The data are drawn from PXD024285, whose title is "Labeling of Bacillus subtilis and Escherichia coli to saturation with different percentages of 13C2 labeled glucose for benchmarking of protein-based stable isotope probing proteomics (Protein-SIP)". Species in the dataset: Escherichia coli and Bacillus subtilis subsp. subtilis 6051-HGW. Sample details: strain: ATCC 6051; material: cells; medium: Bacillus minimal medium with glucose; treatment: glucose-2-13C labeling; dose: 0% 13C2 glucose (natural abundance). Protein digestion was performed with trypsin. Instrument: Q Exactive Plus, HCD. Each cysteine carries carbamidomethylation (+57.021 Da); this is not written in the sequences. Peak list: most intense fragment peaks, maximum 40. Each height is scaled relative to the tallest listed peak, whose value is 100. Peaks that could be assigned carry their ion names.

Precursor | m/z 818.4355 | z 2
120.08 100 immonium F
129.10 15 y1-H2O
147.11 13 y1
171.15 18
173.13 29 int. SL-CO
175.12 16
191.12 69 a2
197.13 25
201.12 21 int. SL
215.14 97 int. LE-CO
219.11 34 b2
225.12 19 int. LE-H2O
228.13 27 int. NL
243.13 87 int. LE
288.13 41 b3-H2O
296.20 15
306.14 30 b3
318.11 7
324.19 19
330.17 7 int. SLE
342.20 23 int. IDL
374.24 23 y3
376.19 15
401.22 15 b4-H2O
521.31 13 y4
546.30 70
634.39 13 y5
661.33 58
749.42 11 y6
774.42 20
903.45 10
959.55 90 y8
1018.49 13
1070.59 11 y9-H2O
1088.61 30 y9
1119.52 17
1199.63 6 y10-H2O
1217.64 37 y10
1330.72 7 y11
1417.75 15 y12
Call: AFSLEEPIDLFNLK (0.99)
PTMs: none | Formula: C77H118N16O23 | Monoisotopic mass: 1634.8556 Da | Source protein: Uncharacterized protein YddK (yddK, P96648) | Protein positions: 225-238 | Organism: Bacillus subtilis